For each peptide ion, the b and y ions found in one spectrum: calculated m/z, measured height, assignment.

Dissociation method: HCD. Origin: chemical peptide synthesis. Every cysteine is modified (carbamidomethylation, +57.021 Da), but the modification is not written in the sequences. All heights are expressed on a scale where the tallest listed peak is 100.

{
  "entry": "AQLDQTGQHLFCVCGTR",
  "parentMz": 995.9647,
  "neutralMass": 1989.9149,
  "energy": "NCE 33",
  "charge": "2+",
  "MZ": [175.119, 200.103, 313.187, 333.188, 428.214, 493.219, 556.273, 575.268, 592.287, 639.298, 657.320, 667.808, 714.342, 718.332, 752.318, 782.361, 839.875, 842.400, 896.417, 899.386, 979.459, 1012.470, 1092.543, 1149.529, 1239.612, 1277.588, 1334.609, 1399.642, 1435.657, 1498.711, 1563.715, 1678.742, 1791.827],
  "intensity": [28, 73, 14, 14, 15, 31, 4, 9, 20, 3, 8, 6, 4, 13, 47, 14, 15, 5, 24, 100, 18, 80, 13, 79, 10, 18, 58, 6, 33, 4, 14, 16, 6],
  "ion": ["y(1)", "b(2)", "b(3)", "y(3)", "b(4)", "y(4)", "b(5)", "y(9)^2", "y(5)", "y(10)^2", "b(6)", "y(11)^2", "b(7)", "y(12)^2", "y(6)", "y(13)^2", "y(14)^2", "b(8)", "y(15)^2", "y(7)", "b(9)", "y(8)", "b(10)", "y(9)", "b(11)", "y(10)", "y(11)", "b(12)", "y(12)", "b(13)", "y(13)", "y(14)", "y(15)"]
}

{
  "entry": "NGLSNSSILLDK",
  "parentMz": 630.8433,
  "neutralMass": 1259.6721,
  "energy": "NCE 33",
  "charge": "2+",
  "MZ": [147.113, 262.140, 372.188, 375.224, 488.308, 601.392, 688.424, 775.456, 889.499, 976.531],
  "intensity": [100, 32, 8, 29, 38, 10, 13, 23, 34, 77],
  "ion": ["y(1)", "y(2)", "b(4)", "y(3)", "y(4)", "y(5)", "y(6)", "y(7)", "y(8)", "y(9)"]
}

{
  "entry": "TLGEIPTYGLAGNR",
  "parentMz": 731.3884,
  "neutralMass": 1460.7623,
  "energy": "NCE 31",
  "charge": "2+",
  "MZ": [175.119, 215.139, 272.160, 289.162, 346.183, 401.203, 417.220, 474.749, 514.287, 530.305, 531.291, 587.326, 611.340, 712.388, 750.389, 851.437, 875.451, 932.472, 948.490, 1061.574, 1247.638, 1287.658],
  "intensity": [10, 33, 24, 2, 2, 31, 3, 10, 4, 1, 1, 8, 1, 1, 3, 4, 2, 2, 100, 8, 11, 1],
  "ion": ["y(1)", "b(2)", "b(3)", "y(2)", "y(3)", "b(4)", "y(4)", "y(9)^2", "b(5)", "y(5)", "y(10)^2", "y(6)", "b(6)", "b(7)", "y(7)", "y(8)", "b(8)", "b(9)", "y(9)", "y(10)", "y(12)", "b(13)"]
}

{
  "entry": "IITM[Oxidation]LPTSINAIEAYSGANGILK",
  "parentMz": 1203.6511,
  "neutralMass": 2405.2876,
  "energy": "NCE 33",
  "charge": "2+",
  "MZ": [147.113, 227.175, 260.197, 328.223, 430.302, 475.258, 544.345, 588.343, 615.382, 672.404, 759.436, 922.499, 993.536, 1122.579, 1235.663, 1306.700, 1420.743, 1818.960],
  "intensity": [26, 40, 25, 34, 26, 90, 20, 28, 16, 31, 52, 37, 48, 100, 28, 26, 40, 56],
  "ion": ["y(1)", "b(2)", "y(2)", "b(3)", "y(4)", "b(4)", "y(5)", "b(5)", "y(6)", "y(7)", "y(8)", "y(9)", "y(10)", "y(11)", "y(12)", "y(13)", "y(14)", "y(18)"]
}

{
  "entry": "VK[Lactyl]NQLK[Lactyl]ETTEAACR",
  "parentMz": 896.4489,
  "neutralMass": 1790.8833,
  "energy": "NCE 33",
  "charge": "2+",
  "MZ": [175.119, 300.192, 414.235, 542.293, 655.377, 855.493],
  "intensity": [26, 100, 26, 35, 16, 5],
  "ion": ["y(1)", "b(2)", "b(3)", "b(4)", "b(5)", "b(6)"]
}